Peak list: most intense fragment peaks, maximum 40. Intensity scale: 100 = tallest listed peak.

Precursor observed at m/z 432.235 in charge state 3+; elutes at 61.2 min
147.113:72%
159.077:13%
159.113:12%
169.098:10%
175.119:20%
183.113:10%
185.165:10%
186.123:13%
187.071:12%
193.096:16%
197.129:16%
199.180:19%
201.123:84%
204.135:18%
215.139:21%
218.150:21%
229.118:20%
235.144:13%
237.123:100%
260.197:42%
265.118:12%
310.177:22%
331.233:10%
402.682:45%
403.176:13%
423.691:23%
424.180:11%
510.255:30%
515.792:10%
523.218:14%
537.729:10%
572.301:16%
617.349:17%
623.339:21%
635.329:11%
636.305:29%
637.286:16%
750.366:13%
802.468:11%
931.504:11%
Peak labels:
y1 +K: 147.113
y2 +L: 260.197
y5 +VEE: 617.349
y6 +K[Carbamidomethyl]: 802.468
y7 +E: 931.504
y8^2 +V: 515.792
b2 +TY: 265.118
a2: 237.123
Best hit: TYVEK[Carbamidomethyl]VEELK
Reliability: probable
Formula: C58H95N13O20 | Calculated monoisotopic mass: 1293.6816 Da | Matched intensity: 31% | Backbone bonds with an ion: 6 of 9 | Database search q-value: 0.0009 | Precursor neutral mass: 1293.683 Da | Residues the ladder does not order: T1-Y2, V6-E8

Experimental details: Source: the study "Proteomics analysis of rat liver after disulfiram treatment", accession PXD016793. The specimen is from Rattus norvegicus. Experimental condition: strain: Sprague-Dawley; material: liver; treatment: none (standard diet alone); dose: 0 mg/kg body weight; medium: standard diet; time: 12 weeks. Enzyme used for proteolysis: trypsin. The mass spectrometer used was Q Exactive, with HCD as the fragmentation method.